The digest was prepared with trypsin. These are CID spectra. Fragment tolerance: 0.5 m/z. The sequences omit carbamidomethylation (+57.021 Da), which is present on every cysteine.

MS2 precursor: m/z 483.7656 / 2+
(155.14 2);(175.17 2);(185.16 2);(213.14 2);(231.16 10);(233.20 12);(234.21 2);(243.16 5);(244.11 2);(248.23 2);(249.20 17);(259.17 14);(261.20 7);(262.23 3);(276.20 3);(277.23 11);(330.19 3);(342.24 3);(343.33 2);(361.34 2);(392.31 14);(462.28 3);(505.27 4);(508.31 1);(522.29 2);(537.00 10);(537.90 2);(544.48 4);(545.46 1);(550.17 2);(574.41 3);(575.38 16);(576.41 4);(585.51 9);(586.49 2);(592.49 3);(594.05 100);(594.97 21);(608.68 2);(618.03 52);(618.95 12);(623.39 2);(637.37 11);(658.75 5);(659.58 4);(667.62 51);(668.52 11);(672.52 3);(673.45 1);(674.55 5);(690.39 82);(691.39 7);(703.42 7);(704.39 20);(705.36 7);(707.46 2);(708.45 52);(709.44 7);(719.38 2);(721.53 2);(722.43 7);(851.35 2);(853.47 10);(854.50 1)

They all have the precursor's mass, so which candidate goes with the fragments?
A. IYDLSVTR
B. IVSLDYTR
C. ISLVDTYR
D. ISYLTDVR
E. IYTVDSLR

A, that is, IYDLSVTR. Matching the b and y ions to the spectrum gives 11 for A, 7 for B, 3 for C, 2 for D and 5 for E.

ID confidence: 0.99
Matched peaks:
175.17: y1
249.20: a2
259.17: b2-H2O or y2-NH3
276.20: y2
277.23: b2
392.31: b3
462.28: y4
505.27: b4
574.41: b5-H2O
575.38: y5
576.41: y5 13C
690.39: y6
691.39: b6
853.47: y7
854.50: y7 13C